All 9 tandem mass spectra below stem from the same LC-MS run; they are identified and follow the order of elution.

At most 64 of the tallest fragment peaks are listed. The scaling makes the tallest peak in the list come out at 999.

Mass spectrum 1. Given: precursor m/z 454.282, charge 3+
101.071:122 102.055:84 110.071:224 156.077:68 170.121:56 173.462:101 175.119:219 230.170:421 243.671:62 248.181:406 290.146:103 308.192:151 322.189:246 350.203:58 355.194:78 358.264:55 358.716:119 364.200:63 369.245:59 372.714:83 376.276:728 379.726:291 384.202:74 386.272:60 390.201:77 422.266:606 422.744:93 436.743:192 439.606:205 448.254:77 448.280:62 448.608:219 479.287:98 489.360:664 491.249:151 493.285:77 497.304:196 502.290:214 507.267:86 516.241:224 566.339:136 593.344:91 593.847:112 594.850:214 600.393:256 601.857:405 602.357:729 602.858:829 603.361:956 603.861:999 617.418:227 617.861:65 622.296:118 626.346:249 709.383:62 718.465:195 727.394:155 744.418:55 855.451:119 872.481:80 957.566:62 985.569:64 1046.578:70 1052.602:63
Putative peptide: [+229.1629]-RQETQLK[+229.1629], probability 99%
Intensity explained: 36%
Identified fragments: {"376.276": "y1", "489.360": "y2", "230.170": "cleaved tag", "600.393": "y3-17", "626.346": "b3-17", "322.189": "b3^2", "617.418": "y3", "448.608": "precursor-17^3", "497.304": "b2-17", "718.465": "y4", "436.743": "b5^2", "727.394": "b4-17", "101.071": "imm. Q", "855.451": "b5-17", "479.287": "y6-18^2", "102.055": "imm. E", "372.714": "b4^2", "872.481": "b5", "493.285": "b6^2", "985.569": "b6", "364.200": "b4-17^2", "448.280": "precursor-18^3", "957.566": "a6", "386.272": "b1", "744.418": "b4", "358.264": "y1-18"}

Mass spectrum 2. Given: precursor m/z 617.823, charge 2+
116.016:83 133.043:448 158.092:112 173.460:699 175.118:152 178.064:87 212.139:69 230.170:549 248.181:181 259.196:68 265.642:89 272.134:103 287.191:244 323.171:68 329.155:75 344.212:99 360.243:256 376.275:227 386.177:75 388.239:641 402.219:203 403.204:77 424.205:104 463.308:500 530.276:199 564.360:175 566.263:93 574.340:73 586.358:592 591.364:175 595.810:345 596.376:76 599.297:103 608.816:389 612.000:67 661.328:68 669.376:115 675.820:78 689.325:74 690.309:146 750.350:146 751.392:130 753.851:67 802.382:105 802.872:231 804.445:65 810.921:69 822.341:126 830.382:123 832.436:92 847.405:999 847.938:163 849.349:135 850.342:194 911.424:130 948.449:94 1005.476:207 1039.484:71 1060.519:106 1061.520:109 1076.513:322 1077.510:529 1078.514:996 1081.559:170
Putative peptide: [+229.1629]-GTPPSYGGGGR, probability 99%
Intensity explained: 36%
Identified fragments: {"847.405": "y9", "388.239": "b2", "230.170": "cleaved tag", "608.816": "precursor-18^2", "360.243": "a2", "287.191": "b1", "175.118": "y1", "750.350": "y8", "830.382": "y9-17", "669.376": "b5", "158.092": "y1-17", "1061.520": "b10 isotope", "1060.519": "b10", "424.205": "y9^2", "272.134": "y3-17", "948.449": "y10", "566.263": "y6", "832.436": "b6", "403.204": "y5", "386.177": "y5-17", "329.155": "y4-17", "259.196": "a1", "804.445": "a6"}

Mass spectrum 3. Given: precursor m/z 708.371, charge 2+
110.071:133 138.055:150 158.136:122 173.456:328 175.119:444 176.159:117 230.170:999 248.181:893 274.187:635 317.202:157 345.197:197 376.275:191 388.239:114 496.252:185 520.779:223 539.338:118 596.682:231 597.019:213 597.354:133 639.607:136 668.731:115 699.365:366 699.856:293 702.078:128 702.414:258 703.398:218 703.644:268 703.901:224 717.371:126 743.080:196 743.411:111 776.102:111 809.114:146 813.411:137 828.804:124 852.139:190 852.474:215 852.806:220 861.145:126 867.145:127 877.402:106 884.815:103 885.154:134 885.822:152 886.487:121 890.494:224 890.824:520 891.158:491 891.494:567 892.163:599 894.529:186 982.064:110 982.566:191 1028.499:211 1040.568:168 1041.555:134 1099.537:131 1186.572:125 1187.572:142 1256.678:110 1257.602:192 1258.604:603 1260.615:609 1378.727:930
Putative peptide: [+229.1629]-SASQNC[+57.0215]YK[+229.1629], probability 90%
Intensity explained: 18%
Identified fragments: {"230.170": "cleaved tag", "699.365": "y3", "699.856": "precursor-17^2", "1028.499": "y6", "376.275": "y1", "317.202": "b1", "813.411": "y4", "1099.537": "y7", "717.371": "b5", "539.338": "y2", "388.239": "b2", "877.402": "b6"}

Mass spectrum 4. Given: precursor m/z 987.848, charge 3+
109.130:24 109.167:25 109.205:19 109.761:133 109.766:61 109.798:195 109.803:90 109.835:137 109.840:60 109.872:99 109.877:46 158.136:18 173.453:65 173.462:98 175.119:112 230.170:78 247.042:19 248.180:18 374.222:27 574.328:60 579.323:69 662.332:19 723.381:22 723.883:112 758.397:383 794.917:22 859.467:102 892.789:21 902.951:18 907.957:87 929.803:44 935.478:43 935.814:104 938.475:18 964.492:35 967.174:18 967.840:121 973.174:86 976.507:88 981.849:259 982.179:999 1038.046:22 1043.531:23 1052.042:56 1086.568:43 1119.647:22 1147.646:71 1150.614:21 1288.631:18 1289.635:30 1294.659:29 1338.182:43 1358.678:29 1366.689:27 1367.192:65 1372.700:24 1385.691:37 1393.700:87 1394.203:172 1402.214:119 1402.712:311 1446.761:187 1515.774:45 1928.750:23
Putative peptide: [+229.1629]-GSSGGSGAK[+229.1629]PSDAASEAARPATSTLNR, probability 90%
Intensity explained: 56%
Identified fragments: {"982.179": "precursor-17^3", "758.397": "y15^2", "981.849": "precursor-18^3", "1446.761": "b12", "1394.203": "b26^2", "175.119": "y1", "723.883": "b12^2", "859.467": "y8", "907.957": "y18^2", "230.170": "cleaved tag", "1147.646": "b9", "579.323": "y11^2", "574.328": "b9^2", "1052.042": "b19^2", "1515.774": "y15", "1086.568": "y19^2", "1338.182": "y26^2", "1385.691": "b26-17^2", "1294.659": "y25^2", "374.222": "b2", "1043.531": "b19-17^2", "794.917": "b14^2", "1119.647": "a9", "1150.614": "y21^2", "662.332": "b6", "938.475": "b17^2", "902.951": "b16^2"}

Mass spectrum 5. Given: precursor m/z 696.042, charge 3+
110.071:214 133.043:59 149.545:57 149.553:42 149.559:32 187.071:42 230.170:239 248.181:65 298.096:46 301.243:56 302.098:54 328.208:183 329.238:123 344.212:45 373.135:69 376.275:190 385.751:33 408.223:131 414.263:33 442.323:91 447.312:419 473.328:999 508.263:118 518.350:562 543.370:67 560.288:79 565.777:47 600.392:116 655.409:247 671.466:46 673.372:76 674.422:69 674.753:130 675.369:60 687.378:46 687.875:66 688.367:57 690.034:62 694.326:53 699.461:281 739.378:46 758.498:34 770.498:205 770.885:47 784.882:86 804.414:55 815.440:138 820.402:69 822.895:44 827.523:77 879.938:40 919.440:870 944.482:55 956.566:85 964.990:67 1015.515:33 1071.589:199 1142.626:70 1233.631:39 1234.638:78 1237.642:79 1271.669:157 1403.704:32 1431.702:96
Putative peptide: [+229.1629]-VLTGVAGEDAEC[+57.0215]HAAK[+229.1629], probability 99%
Intensity explained: 60%
Identified fragments: {"518.350": "y3", "447.312": "y2", "699.461": "b5", "655.409": "y4", "230.170": "cleaved tag", "110.071": "imm. H", "770.498": "b6", "1071.589": "b9", "376.275": "y1", "328.208": "y4^2", "1271.669": "b11", "815.440": "y5", "408.223": "y5^2", "329.238": "b1", "508.263": "y7^2", "600.392": "b4", "1431.702": "b12", "442.323": "b2", "784.882": "b13^2", "956.566": "b8", "827.523": "b7", "1142.626": "b10", "373.135": "int. AGED", "820.402": "b14^2", "543.370": "b3", "690.034": "precursor-18^3", "133.043": "imm. C(cam)", "301.243": "a1", "944.482": "y6", "302.098": "int. GED", "694.326": "y11^2", "565.777": "y8^2", "298.096": "int. C[+57.0215]H", "671.466": "a5", "822.895": "y14^2", "187.071": "int. GE", "1015.515": "y7", "1403.704": "a12"}

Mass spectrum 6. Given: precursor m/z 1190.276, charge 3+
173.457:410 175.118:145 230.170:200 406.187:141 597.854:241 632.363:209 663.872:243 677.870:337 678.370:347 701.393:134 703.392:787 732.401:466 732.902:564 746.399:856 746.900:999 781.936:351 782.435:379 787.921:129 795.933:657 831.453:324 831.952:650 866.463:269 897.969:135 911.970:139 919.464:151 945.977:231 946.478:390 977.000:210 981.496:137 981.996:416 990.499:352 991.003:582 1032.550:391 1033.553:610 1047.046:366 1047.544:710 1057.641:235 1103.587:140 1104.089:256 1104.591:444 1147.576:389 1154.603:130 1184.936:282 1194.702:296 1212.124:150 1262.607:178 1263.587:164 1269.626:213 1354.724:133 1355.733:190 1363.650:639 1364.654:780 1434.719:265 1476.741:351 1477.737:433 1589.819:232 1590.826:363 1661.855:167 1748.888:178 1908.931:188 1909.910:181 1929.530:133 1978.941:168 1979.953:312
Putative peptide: [+229.1629]-LK[+229.1629]ENNHC[+57.0215]HVAC[+57.0215]SALITDDLTDAIIC[+57.0215]AR, probability 99%
Intensity explained: 68%
Identified fragments: {"746.900": "b8^2 isotope", "746.399": "b8^2", "703.392": "y6", "1364.654": "y12 isotope", "1047.544": "b14^2 isotope", "795.933": "b9^2", "1363.650": "y12", "991.003": "b13^2 isotope", "1104.591": "b15^2 2nd isotope", "1477.737": "y13 isotope", "981.996": "b13-17^2", "1032.550": "y9", "946.478": "b12-17^2", "1147.576": "y10", "1047.046": "b14^2", "1590.826": "y14 isotope", "990.499": "b13^2", "1476.741": "y13", "678.370": "b7^2 isotope", "677.870": "b7^2", "831.453": "b10^2", "1979.953": "y18 isotope", "1194.702": "b6", "1104.089": "b15^2 isotope", "597.854": "b6^2", "1057.641": "b5", "1589.819": "y14", "945.977": "b12-18^2", "632.363": "y5", "230.170": "cleaved tag", "1355.733": "b7 isotope", "1262.607": "y11", "1978.941": "y18", "919.464": "y8", "175.118": "y1", "406.187": "y3", "1103.587": "b15^2", "981.496": "b13-18^2", "1354.724": "b7"}

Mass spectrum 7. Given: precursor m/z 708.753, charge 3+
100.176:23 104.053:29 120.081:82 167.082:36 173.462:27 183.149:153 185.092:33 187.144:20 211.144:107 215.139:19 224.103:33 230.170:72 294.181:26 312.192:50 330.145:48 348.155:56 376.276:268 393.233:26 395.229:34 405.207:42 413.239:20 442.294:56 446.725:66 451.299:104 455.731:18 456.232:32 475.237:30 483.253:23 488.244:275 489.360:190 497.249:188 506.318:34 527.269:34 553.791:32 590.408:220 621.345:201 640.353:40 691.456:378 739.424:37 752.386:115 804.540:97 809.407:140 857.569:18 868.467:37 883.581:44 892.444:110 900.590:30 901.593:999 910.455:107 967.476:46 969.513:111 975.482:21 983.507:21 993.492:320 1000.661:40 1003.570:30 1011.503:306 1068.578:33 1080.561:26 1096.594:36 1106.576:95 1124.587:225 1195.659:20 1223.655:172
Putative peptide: [+229.1629]-YLDMGTTLVPLTTLK[+229.1629], probability 99%
Intensity explained: 76%
Identified fragments: {"901.593": "y6", "691.456": "y4", "993.492": "b7-18", "1011.503": "b7", "376.276": "y1", "1124.587": "b8", "590.408": "y3", "621.345": "b3", "489.360": "y2", "1223.655": "b9", "183.149": "int. PL-28", "809.407": "b5", "752.386": "b4", "892.444": "b6-18", "211.144": "int. PL", "910.455": "b6", "451.299": "y6^2", "804.540": "y5", "1106.576": "b8-18", "230.170": "cleaved tag", "442.294": "y6-18^2", "312.192": "int. PLT", "883.581": "y6-18", "1000.661": "y7", "1096.594": "a8", "506.318": "b2", "104.053": "imm. M", "393.233": "b1", "294.181": "int. PLT-18", "983.507": "a7", "1195.659": "a9", "413.239": "int. PLTT", "187.144": "int. TL-28", "215.139": "int. TL"}

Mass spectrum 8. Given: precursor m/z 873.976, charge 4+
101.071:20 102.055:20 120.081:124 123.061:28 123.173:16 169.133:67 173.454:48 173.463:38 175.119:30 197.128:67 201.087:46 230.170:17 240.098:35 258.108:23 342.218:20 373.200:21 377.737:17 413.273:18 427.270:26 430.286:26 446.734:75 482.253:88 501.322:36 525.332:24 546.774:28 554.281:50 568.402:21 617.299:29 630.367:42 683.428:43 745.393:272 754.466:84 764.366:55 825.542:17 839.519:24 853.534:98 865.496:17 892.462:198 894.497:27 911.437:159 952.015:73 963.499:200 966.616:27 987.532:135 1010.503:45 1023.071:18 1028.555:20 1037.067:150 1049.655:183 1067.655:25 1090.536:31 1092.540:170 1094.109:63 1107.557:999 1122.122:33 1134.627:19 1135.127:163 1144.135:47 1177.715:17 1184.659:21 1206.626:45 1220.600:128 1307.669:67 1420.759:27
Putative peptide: [+229.1629]-SLAEDFAEQPIK[+229.1629]DAVITVPVFFNQAER, probability 99%
Intensity explained: 82%
Identified fragments: {"1107.557": "y9", "745.393": "b5", "963.499": "b7", "892.462": "b6", "1092.540": "b8", "1135.127": "b17-18^2", "911.437": "y7", "1037.067": "b15^2", "987.532": "b14^2", "1220.600": "b9", "120.081": "imm. F", "853.534": "int. PIK[+229.1629]DAV", "754.466": "int. PIK[+229.1629]DA", "952.015": "b13^2", "197.128": "int. VP", "169.133": "int. VP-28", "1307.669": "y11", "764.366": "y6", "554.281": "y9^2", "1144.135": "b17^2", "201.087": "int. AE", "1206.626": "y10", "1010.503": "y8", "683.428": "int. PIK[+229.1629]D", "630.367": "b4", "501.322": "b3", "240.098": "int. EQ-18", "1090.536": "y9-17", "175.119": "y1", "617.299": "y5", "1420.759": "y12", "894.497": "b12^2", "430.286": "b2", "258.108": "int. EQ", "1184.659": "b18-18^2", "568.402": "int. PIK[+229.1629]", "101.071": "imm. Q", "1028.555": "b15-17^2", "102.055": "imm. E", "1023.071": "y16-18^2", "413.273": "int. VITV", "230.170": "cleaved tag"}

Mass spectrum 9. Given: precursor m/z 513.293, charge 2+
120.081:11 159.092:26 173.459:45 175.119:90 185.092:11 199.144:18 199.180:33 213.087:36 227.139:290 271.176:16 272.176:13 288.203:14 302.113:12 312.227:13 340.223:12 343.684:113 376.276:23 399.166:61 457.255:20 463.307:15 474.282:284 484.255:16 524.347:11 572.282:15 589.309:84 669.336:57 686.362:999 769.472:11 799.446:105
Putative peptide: [+42.0106]-ALSAQQIPR, probability 90%
Intensity explained: 21%
Identified fragments: {"227.139": "b2", "799.446": "y7", "175.119": "y1", "199.144": "a2", "272.176": "y2"}

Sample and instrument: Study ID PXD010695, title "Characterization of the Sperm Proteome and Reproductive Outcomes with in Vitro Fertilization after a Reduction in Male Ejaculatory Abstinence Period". Organism: Homo sapiens. The study asks why semen from a short ejaculatory abstinence gives better sperm quality and IVF outcomes. Normal men gave a semen sample after 3–7 days of abstinence and a second one after 1–3 hours, and sperm proteomes and protein lysine modifications were compared between the two abstinence periods. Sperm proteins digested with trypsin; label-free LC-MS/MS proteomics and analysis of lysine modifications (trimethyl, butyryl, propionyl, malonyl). Experimental condition: material: sperm from semen; clinical group: normal. Protease used: trypsin. Mass spectrometer: Orbitrap Fusion. Fragmentation method: HCD.